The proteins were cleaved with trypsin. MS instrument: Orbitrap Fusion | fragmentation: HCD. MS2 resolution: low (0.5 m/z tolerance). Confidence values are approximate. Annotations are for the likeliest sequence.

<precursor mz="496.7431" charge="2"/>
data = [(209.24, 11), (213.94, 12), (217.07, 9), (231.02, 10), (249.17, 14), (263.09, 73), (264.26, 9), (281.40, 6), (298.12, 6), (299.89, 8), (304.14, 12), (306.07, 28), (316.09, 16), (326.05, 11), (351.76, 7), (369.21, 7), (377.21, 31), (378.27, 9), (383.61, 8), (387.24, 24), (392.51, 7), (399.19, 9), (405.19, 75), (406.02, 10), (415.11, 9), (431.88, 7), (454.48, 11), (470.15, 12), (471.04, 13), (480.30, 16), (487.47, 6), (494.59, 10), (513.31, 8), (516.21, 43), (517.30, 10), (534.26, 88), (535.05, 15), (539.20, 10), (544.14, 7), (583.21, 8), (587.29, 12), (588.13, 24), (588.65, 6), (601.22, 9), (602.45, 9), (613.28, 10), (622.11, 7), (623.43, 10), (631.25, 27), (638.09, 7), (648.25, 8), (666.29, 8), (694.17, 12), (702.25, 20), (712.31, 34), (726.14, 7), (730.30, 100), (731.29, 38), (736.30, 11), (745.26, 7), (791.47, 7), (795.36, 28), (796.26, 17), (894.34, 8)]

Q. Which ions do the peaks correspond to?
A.
y2 +IM: 263.09
y5 +EPV: 588.13
b2 +TM[+15.9949]: 249.17
b3 +G: 306.07
b4 +V: 405.19
b5 +E: 534.26
b6 +P: 631.25
b7 +V: 730.30
b2-H2O: 231.02
b4-H2O: 387.24
b5-H2O: 516.21
b6-H2O: 613.28
b7-H2O: 712.31
b4 M+1: 406.02
b5-H2O M+1: 517.30
b7 M+1: 731.29

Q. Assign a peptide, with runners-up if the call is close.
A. TM[+15.9949]GVEPVIM
Confidence: confident

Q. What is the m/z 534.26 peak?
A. m/z 534.26, ion b5, the first 5 residues (TMGVE), charge 1+.

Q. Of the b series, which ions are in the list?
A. b2, b3, b4, b5, b6 and b7.